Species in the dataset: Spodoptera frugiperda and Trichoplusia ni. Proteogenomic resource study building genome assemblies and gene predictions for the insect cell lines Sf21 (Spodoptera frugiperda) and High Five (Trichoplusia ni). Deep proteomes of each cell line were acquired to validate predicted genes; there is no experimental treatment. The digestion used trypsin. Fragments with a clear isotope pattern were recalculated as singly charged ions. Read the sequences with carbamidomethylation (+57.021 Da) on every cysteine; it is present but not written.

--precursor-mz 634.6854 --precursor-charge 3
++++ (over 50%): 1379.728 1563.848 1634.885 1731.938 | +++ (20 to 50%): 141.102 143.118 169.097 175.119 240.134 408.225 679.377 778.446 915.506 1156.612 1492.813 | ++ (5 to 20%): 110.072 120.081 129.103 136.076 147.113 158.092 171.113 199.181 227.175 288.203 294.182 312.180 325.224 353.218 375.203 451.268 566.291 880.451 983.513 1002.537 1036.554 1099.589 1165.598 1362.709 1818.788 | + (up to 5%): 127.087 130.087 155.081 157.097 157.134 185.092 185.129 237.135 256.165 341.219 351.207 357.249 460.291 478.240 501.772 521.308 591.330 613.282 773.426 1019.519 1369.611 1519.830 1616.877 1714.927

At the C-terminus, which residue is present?
R (arginine).

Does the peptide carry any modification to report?
Modifications to report: none.

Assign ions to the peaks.
175.12 y1 +R, 880.45 y8, 1036.55 y9 +R, 1165.60 y10 +E, 1379.73 y12 +LT, 1492.81 y13 +L, 1563.85 y14 +A, 1634.89 y15 +A, 1731.94 y16 +P, 171.11 b2 +VA, 158.09 y1-NH3, 1019.52 y9-NH3, 1362.71 y12-NH3, 773.43 y14-H2O(2+), 1616.88 y15-H2O, 1714.93 y16-NH3, 143.12 a2, 127.09 internal-PG-CO, 141.10 internal-AP-CO, 155.08 internal-PG, 157.13 internal-AL-CO, 169.10 internal-AP, 185.13 internal-AL, 199.18 internal-LL-CO, 227.18 internal-LL, 240.13 internal-APA, 256.17 internal-AAL, 353.22 internal-PAAL, 136.08 Y immonium

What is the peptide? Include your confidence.
VAPAALLTERPGLYSTSR
Confidence in the match: near certain